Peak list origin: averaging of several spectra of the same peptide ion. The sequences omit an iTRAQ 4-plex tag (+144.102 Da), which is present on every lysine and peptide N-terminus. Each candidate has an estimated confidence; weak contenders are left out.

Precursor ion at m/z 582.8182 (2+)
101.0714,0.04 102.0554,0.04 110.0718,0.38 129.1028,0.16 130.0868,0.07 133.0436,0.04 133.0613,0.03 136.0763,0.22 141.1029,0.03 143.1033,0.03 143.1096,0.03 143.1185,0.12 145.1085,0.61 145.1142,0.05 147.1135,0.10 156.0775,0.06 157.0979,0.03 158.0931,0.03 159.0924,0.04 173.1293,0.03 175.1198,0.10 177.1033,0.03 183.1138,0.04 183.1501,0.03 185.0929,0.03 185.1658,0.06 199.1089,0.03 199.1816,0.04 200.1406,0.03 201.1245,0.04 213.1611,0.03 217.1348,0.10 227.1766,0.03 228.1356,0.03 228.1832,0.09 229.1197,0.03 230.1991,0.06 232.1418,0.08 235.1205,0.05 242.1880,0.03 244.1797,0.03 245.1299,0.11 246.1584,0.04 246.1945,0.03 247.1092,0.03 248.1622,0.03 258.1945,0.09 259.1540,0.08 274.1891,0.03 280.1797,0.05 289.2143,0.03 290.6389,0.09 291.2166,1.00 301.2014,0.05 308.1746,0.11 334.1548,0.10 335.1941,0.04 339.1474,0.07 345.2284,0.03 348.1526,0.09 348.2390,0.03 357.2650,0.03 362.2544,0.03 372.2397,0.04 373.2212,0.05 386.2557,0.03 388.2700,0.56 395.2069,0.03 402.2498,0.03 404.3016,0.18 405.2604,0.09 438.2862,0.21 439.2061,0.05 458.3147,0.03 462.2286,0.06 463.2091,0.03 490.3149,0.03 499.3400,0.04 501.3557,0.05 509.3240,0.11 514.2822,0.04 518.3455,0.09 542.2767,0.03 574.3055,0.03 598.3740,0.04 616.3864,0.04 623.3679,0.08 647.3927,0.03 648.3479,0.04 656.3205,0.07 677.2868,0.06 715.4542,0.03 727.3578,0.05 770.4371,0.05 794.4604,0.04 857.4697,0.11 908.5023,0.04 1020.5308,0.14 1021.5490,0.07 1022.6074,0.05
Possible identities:
* YSFNAFK (99%)
Chemical formula: C51[13C]6H81N11[15N]2O13; Monoisotopic mass: 1163.6219 Da; Bond coverage: 6 of 6; Order not fixed by the main ion series: none
Fragment annotation: 136.0763 (imm. Y) | 145.1085 (intact tag) | 274.1891 (y1-NH3) | 280.1797 (a1) | 291.2166 (y1) | 308.1746 (b1) | 395.2069 (b2) | 438.2862 (y2) | 509.3240 (y3) | 514.2822 (a3) | 542.2767 (b3) | 574.3055 (prec-NH3 2+) | 623.3679 (y4) | 656.3205 (b4) | 727.3578 (b5) | 770.4371 (y5) | 857.4697 (y6)

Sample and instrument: The biological source of the sample is Plasmodium falciparum. The experiment used HCD for fragmentation.